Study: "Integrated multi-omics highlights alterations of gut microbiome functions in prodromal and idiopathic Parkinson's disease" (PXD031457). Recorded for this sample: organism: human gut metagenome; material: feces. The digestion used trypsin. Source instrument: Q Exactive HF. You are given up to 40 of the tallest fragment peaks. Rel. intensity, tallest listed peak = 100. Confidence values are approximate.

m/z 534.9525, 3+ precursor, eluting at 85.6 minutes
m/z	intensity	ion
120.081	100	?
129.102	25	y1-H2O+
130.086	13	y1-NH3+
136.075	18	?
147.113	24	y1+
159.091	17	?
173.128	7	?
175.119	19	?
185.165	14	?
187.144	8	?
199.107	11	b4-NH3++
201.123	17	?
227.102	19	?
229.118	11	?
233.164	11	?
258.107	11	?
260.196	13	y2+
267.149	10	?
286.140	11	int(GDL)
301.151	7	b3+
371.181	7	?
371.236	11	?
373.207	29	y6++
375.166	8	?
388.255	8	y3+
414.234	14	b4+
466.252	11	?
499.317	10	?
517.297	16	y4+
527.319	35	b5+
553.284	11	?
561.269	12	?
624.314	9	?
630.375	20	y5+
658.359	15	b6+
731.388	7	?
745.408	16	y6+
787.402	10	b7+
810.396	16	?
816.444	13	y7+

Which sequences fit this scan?
KGDLLMEADLEQIK (confidence 99%)

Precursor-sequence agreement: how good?
Against the calculated m/z of 534.9518, the error is +1.4 ppm.